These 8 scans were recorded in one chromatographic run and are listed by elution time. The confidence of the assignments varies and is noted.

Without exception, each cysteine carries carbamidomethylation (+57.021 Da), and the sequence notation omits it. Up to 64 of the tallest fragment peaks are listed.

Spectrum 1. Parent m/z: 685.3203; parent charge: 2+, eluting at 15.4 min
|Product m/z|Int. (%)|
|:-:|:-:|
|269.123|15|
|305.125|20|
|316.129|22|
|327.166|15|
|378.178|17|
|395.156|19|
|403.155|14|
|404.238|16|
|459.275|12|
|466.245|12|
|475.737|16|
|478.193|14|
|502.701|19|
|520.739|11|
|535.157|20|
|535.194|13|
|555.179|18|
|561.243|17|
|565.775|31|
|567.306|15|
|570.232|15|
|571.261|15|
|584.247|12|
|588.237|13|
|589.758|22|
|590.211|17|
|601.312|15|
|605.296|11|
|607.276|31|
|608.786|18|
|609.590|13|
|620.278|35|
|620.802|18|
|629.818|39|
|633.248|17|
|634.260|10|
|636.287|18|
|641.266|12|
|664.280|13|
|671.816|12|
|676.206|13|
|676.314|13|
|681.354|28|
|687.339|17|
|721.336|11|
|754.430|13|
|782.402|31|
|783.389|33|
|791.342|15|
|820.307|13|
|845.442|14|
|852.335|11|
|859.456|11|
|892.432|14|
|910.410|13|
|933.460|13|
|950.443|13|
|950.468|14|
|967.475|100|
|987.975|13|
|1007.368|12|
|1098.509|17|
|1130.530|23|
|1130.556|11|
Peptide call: VGN(deam)MGQTNYVASK, favoured, 80%; alternatively VGNMGQTNYVASK selected as M+1, outside chance, 10%
A deamidated peptide is hard to tell from a heavier isotope of the unmodified one.
Labelled peaks (top candidate): 403.155 [b4]; 404.238 [y4]; 475.737 [y9-NH3++]; 567.306 [y5]; 570.232 [b6-H2O]; 588.237 [b6]; 607.276 [y11++]; 676.314 [prec-H2O++]; 681.354 [y6]; 782.402 [y7]; 892.432 [y8-H2O]; 950.468 [y9-NH3]; 967.475 [y9]; 1098.509 [y10]

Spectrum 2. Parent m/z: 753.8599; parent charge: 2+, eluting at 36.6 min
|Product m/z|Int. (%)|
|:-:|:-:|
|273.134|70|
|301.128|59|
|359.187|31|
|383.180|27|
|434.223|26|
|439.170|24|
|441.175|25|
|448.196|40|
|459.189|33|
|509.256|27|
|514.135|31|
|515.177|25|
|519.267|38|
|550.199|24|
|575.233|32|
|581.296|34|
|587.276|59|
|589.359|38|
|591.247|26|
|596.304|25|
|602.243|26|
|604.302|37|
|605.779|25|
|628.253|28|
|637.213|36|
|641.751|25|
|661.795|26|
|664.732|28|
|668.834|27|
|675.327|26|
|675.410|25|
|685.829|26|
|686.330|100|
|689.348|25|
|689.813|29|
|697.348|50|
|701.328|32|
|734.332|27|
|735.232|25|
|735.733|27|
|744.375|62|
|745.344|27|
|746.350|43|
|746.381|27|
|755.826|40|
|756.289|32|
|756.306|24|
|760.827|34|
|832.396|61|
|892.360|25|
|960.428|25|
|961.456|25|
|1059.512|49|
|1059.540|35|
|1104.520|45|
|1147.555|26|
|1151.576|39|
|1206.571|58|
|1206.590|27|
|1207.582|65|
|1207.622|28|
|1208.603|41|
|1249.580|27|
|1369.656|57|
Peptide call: HYFVQNHFTSAR, uncertain, 60%
Labelled peaks: 273.134 [a2]; 301.128 [b2]; 448.196 [b3]; 581.296 [y5]; 675.327 [b5]; 701.328 [y6-NH3]; 745.344 [prec-NH3++]; 832.396 [y7]; 1059.540 [y9]; 1206.590 [y10]; 1369.656 [y11]

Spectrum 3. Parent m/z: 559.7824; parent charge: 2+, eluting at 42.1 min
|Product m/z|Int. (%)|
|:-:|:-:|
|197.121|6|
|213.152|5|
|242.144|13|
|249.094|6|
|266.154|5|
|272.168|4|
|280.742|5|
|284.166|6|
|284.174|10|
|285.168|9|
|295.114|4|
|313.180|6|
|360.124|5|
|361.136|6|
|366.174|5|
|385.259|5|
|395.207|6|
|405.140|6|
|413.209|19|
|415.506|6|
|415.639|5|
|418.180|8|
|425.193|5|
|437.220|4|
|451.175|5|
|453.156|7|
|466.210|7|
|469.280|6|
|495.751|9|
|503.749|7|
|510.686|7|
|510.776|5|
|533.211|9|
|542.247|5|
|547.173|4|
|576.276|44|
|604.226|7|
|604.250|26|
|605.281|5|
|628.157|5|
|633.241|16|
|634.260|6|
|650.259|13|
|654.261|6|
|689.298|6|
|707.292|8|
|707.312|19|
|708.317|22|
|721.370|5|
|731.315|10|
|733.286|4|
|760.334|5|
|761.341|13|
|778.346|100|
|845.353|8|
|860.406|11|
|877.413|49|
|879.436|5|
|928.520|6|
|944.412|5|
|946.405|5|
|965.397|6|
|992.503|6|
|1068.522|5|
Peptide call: GALVAMYEHK, secure, 99%
Modified residues: none; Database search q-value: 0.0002; Cleavage: one end was not made by the enzyme; Order not fixed by the main ion series: G1-A2, H9-K10
Labelled peaks: 242.144 [b3]; 284.166 [y2]; 413.209 [y3]; 495.751 [y8++]; 576.276 [y4]; 689.298 [y5-H2O]; 707.312 [y5]; 760.334 [y6-H2O]; 778.346 [y6]; 877.413 [y7]

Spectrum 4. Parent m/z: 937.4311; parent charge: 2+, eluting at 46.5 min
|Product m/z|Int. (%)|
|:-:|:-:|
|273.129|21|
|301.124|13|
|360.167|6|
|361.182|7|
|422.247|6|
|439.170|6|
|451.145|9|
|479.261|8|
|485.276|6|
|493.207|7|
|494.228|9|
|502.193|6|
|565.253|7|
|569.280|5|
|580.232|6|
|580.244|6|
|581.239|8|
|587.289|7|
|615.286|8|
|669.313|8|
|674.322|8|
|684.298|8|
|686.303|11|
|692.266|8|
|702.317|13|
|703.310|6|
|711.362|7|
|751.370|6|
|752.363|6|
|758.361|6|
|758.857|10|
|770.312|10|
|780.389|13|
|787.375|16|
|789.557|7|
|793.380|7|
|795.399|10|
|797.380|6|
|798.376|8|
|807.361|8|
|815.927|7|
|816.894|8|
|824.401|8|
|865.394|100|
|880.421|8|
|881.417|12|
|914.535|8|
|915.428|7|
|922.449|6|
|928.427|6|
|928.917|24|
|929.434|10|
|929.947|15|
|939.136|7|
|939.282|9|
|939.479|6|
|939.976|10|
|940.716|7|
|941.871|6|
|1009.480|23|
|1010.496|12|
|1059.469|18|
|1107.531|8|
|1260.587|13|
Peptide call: NWGGSLSLGHPFGATGCR, probable, 90%
Modified residues: only the fixed ones; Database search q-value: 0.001; Cleavage: one end was not made by the enzyme; Order not fixed by the main ion series: G4-L6, G9-H10, P11-R18
Labelled peaks: 301.124 [b2]; 587.289 [a6]; 615.286 [b6]; 674.322 [a7]; 702.317 [b7]; 758.857 [y15++]; 787.375 [y16++]; 798.376 [b8-NH3]; 865.394 [y8]; 880.421 [y17++]; 928.427 [prec-H2O++]; 928.917 [prec-NH3++]; 1009.480 [b10]; 1059.469 [y10]

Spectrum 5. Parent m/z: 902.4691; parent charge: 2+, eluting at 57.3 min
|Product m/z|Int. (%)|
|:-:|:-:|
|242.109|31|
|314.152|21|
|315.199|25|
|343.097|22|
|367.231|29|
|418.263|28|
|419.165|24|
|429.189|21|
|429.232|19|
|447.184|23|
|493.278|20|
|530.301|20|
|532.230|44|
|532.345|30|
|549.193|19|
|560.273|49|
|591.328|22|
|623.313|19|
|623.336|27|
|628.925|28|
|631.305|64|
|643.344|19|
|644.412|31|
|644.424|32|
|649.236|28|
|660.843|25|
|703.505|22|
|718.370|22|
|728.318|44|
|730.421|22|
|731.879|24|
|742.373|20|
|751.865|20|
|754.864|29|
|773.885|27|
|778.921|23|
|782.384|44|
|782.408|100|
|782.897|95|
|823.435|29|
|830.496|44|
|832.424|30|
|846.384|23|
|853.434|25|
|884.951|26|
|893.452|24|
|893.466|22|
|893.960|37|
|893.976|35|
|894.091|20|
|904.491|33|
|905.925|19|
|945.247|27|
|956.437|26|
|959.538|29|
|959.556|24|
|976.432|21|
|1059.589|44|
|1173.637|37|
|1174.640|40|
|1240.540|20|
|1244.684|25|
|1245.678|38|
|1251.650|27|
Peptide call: VMDTLANTQGELLSIAK, favoured, 75%
Labelled peaks: 418.263 [y4]; 429.189 [b4-H2O]; 447.184 [b4]; 530.301 [y10++]; 560.273 [b5]; 631.305 [b6]; 644.424 [y6]; 728.318 [b7-NH3]; 778.921 [y15-NH3++]; 830.496 [y8]; 846.384 [b8]; 893.466 [prec-H2O++]; 893.960 [prec-NH3++]; 956.437 [b9-H2O]; 1059.589 [y10]; 1173.637 [y11]; 1174.640 [y11 isotope]; 1244.684 [y12]; 1245.678 [y12 isotope]

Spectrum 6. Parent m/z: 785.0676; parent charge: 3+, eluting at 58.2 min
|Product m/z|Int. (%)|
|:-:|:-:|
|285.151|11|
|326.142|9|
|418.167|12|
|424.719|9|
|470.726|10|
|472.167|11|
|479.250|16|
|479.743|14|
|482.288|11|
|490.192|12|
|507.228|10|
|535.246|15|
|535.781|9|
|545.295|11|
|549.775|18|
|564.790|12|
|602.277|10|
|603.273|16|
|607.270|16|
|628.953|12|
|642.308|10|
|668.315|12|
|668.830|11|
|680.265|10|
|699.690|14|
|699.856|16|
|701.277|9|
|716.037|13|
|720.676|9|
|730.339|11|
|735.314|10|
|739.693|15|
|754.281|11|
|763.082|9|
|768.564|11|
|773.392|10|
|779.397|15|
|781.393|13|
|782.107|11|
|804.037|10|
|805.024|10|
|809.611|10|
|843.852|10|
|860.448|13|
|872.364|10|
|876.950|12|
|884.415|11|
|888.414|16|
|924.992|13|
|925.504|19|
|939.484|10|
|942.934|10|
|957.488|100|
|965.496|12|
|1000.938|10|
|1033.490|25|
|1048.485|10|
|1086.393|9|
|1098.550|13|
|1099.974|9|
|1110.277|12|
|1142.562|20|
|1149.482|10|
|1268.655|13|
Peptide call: GNTYALQT(-h2o)GPLLGQPDSLELQR, outside chance, 25%; alternatively GNT(-h2o)YALQTGPLLGQPDSLELQR, outside chance, 10%
These differ only in where the modification sits.
Labelled peaks (top candidate): 418.167 [b4-H2O]; 479.250 [y8++]; 490.192 [b5-NH3]; 507.228 [b5]; 545.295 [y4]; 603.273 [b6-NH3]; 730.339 [b7-H2O]; 779.397 [prec-NH3+++]; 860.448 [y7]; 888.414 [b9]; 939.484 [y8-H2O]; 957.488 [y8]; 1098.550 [b11]; 1142.562 [y10]; 1268.655 [b13]

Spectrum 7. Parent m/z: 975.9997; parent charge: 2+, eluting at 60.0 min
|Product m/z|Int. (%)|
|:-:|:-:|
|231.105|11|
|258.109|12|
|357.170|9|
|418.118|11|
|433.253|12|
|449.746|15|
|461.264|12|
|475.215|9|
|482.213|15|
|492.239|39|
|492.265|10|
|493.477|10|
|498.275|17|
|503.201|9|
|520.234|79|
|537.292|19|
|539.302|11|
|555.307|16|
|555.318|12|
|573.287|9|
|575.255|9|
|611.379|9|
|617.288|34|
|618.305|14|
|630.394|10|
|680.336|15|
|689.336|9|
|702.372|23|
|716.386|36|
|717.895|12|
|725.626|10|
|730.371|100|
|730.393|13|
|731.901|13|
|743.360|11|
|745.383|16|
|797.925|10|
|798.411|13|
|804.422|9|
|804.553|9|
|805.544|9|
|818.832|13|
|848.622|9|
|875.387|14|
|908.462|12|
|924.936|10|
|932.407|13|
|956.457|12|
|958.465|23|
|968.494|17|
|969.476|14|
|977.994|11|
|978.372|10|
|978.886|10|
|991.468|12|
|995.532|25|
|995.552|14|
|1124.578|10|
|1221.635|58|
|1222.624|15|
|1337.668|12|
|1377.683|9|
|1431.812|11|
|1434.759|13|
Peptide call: LENYPIPEPGPN(deam)EVLLR, probable, 90%
Modified residues: deamidation on N12; Order not fixed by the main ion series: L1-N3, G10-R17
Labelled peaks: 357.170 [b3]; 449.746 [y8++]; 492.239 [a4]; 498.275 [y9++]; 503.201 [b4-NH3]; 520.234 [b4]; 611.379 [y5-H2O]; 617.288 [b5]; 702.372 [a6]; 716.386 [y13++]; 730.371 [b6]; 797.925 [y14++]; 956.457 [b8]; 995.552 [y9]; 1124.578 [y10]; 1221.635 [y11]

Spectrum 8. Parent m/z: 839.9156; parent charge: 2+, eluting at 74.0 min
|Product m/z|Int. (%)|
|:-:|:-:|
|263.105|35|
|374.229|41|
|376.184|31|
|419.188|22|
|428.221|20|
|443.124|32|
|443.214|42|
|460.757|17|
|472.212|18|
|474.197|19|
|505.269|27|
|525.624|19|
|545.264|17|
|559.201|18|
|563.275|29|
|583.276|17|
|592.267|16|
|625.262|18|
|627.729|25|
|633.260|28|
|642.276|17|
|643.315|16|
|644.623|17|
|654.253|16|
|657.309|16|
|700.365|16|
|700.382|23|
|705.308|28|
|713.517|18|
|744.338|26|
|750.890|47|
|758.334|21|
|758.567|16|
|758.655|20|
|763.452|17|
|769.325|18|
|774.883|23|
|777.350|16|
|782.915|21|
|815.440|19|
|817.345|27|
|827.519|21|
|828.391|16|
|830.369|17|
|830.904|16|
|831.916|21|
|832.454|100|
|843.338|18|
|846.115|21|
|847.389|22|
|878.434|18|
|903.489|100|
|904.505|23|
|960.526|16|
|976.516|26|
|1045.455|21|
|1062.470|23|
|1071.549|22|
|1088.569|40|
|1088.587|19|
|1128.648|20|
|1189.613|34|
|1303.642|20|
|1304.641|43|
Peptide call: N(deam)FINTNAADVIMGVAK, uncertain, 60%; alternatively NFIN(deam)TNAADVIMGVAK, outside chance, 25%
These differ only in where the modification sits.
Labelled peaks (top candidate): 263.105 [b2]; 376.184 [b3]; 472.212 [b4-H2O]; 700.365 [y14-NH3++]; 705.308 [b6]; 758.334 [b7-H2O]; 830.369 [b8-NH3]; 832.454 [y8]; 847.389 [b8]; 903.489 [y9]; 1071.549 [y11-NH3]; 1088.569 [y11]; 1189.613 [y12]; 1303.642 [y13]

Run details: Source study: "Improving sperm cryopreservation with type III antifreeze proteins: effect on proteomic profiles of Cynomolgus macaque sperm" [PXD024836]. Sample conditions: organism: Macaca fascicularis; material: sperm. Digested with trypsin. Spectra were acquired on timsTOF Pro.